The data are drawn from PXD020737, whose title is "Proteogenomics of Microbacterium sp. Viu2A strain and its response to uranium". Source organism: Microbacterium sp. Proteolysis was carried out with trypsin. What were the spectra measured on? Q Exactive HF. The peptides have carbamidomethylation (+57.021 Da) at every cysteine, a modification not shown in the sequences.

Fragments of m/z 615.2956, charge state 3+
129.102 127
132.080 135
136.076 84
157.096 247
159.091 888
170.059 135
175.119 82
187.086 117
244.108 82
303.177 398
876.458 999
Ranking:
1. VGWNASDTHPLTFDGAR (90%)
PTMs: none
Formula: C81H118N24O26
Calculated monoisotopic mass: 1842.8649 Da
Intensity explained: 86%
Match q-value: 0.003
Precursor neutral mass: 1842.865 Da
Annotation: {"y(1) +R": 175.119, "y(3) +GA": 303.177, "y(8)": 876.458, "b(2) +VG": 157.096, "a(2)": 129.102, "int(GW)": 244.108, "immonium W": 159.091}